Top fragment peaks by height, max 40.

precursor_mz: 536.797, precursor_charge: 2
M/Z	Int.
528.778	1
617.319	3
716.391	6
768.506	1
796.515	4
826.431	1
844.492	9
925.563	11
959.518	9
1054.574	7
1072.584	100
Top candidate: LDKVRALEE [confident, 99%]
Modified residues: none
Molecular formula: C46H81N13O16
Share of listed intensity explained: 28%
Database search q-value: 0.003
Observed mass: 1071.579 Da
Peptide ends: one end was not made by the enzyme
Stretches of unproven order: R5-L7
Peak annotations: 617.319 y5, 716.391 y6, 844.492 y7, 959.518 y8, 796.515 b7, 925.563 b8, 768.506 a7

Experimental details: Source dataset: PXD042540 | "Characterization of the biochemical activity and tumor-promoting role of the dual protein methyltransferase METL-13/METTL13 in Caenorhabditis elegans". Species: Caenorhabditis elegans. The peptides result from digestion with Glu-C.